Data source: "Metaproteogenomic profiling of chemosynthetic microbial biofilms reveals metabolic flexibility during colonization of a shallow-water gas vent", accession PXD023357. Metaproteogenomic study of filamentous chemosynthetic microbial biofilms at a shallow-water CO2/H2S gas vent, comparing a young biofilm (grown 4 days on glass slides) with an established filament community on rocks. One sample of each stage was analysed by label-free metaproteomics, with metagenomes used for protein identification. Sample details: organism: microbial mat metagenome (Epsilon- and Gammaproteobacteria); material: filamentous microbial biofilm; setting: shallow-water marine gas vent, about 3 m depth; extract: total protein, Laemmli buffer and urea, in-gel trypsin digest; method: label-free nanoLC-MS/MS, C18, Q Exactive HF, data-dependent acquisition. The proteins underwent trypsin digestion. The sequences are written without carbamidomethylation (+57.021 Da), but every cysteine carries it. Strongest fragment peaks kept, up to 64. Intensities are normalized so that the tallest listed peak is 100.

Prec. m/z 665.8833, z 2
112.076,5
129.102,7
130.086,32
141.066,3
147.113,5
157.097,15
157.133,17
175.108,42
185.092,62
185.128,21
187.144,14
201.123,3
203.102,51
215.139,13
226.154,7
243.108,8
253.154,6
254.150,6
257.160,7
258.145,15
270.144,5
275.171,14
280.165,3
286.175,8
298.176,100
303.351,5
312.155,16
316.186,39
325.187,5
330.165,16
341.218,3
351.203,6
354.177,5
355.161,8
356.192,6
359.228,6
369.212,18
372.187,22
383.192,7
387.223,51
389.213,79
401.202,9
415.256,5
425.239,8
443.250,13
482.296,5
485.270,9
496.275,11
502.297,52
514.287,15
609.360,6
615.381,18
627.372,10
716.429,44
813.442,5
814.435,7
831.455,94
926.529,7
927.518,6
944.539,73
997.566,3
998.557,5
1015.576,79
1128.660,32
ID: TTLAIDTIINQK
Certainty: 80%
Could also be: TTIAIDTILNQK 15%
Peaks accounted for under the best match: b3-H2O (298.176), y7 (831.455), y3 (389.213), y9 (1015.576), y8 (944.539), b2-H2O (185.092), y4 (502.297), b4 (387.223), b2 (203.102), y6 (716.429), a2 (175.108), b3 (316.186), y10 (1128.660), y1-NH3 (130.086), y3-NH3 (372.187), internal-LA (185.128), y5 (615.381), b4-H2O (369.212), internal-LA-CO (157.133), internal-IDT-H2O (312.155), internal-IDT (330.165), y2-NH3 (258.145), internal-TL-CO (187.144), y2 (275.171), internal-TL (215.139), internal-IDTI (443.250), y4-NH3 (485.270), internal-AIDT (401.202), internal-TLA (286.175), internal-NQ (243.108), y7-NH3 (814.435), y2-H2O (257.160), y8-H2O (926.529), y1-H2O (129.102), y8-NH3 (927.518), internal-INQ (356.192), a4 (359.228), y9-NH3 (998.557), y7-H2O (813.442), y1 (147.113), b5-H2O (482.296), y9-H2O (997.566), internal-IIN (341.218)